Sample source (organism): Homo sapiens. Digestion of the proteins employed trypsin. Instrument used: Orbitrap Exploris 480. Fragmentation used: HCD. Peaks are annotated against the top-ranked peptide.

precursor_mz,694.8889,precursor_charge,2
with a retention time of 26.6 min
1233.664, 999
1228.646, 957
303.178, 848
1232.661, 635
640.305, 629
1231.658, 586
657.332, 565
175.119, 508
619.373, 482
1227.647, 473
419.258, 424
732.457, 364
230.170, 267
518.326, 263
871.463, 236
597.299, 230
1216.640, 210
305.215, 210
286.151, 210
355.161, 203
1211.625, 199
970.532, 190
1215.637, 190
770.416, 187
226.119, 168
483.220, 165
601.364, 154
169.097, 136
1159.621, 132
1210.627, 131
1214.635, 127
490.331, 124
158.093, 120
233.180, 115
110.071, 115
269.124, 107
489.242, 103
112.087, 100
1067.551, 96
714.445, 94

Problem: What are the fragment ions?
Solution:
m/z 112.087: immonium R-NH3
m/z 158.093: y1-NH3
m/z 169.097: PA internal
m/z 175.119: y1
m/z 226.119: PAG internal
m/z 286.151: y2-NH3
m/z 303.178: y2
m/z 305.215: intact tag
m/z 355.161: PAGE internal
m/z 419.258: b1
m/z 483.220: PAGEQ internal
m/z 489.242: y4
m/z 490.331: a2
m/z 518.326: b2
m/z 601.364: b3-H2O
m/z 619.373: b3
m/z 640.305: y6-NH3
m/z 657.332: y6
m/z 714.445: b4-H2O
m/z 732.457: b4
m/z 770.416: y7
m/z 871.463: y8
m/z 970.532: y9

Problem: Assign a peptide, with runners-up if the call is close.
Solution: (+304.21)-NVTLPAGEQR [99%]

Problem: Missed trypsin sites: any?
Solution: No site was missed.

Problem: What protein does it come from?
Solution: Lamina-associated polypeptide 2, isoform alpha (TMPO, P42166), residues 24 to 33.

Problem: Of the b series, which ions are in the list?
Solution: b1, b2, b3 and b4.

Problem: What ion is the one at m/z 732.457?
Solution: The signal at m/z 732.457 corresponds to b4, namely the first 4 residues (NVTL), charge 1+.